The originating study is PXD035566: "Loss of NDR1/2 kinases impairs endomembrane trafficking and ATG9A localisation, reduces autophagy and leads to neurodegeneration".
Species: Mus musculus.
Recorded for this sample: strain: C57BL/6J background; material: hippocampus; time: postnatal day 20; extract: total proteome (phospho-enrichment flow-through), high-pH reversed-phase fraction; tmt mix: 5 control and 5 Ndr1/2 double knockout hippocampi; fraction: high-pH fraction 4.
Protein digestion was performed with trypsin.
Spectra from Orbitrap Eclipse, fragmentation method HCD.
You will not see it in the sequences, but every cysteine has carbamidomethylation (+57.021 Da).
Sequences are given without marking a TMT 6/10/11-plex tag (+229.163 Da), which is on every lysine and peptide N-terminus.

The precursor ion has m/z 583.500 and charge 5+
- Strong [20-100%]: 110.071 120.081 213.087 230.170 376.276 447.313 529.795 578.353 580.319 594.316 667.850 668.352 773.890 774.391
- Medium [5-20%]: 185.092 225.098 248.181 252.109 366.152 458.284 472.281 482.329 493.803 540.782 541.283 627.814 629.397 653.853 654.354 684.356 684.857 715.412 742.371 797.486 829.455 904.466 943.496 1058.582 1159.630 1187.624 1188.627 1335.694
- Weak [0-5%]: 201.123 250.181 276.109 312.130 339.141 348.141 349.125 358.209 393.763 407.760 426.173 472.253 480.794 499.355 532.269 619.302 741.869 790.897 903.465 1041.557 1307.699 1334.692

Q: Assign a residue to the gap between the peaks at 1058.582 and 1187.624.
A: The step is 129.042; glutamate (E) has residue mass 129.043 and matches it.

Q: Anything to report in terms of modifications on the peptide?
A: No modification to report.

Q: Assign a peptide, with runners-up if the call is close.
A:
- LRFPAEDEFPDLSSHNNHMAK	0.99

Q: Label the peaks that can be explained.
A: 110.071 imm H; 120.081 imm F; 185.092 internal-PD-CO; 201.123 internal-LS; 213.087 internal-PD; 225.098 internal-SH; 230.170 whole tag; 250.181 b2++; 252.109 internal-HN; 312.130 internal-SSH; 339.141 internal-SHN; 358.209 y4++; 366.152 internal-HNN; 376.276 y1; 407.760 b5++; 426.173 internal-SSHN; 447.313 y2; 472.253 y6++; 472.281 b6++; 482.329 b2-NH3; 499.355 b2; 529.795 b7++; 532.269 y7-NH3++; 540.782 y7++; 541.283 y7++ iso1; 578.353 y3; 594.316 b8++; 619.302 y14+++; 627.814 y9++; 629.397 b3-NH3; 667.850 b9++; 668.352 b9++ iso1; 684.356 y10++; 684.857 y10++ iso1; 715.412 y4; 741.869 y11++; 742.371 y11++ iso1; 773.890 b11++; 774.391 b11++ iso1; 797.486 b5-NH3; 829.455 y5; 943.496 y6; 1041.557 b7-NH3; 1058.582 b7; 1159.630 a8; 1187.624 b8; 1188.627 b8 iso1; 1334.692 b9; 1335.694 b9 iso1

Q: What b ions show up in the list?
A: b2, b5, b6, b7, b8, b9 and b11.

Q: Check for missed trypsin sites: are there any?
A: The peptide has 1, after R2.

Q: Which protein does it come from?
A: Creatine kinase B-type (Ckb, Q04447), residues 12 to 32.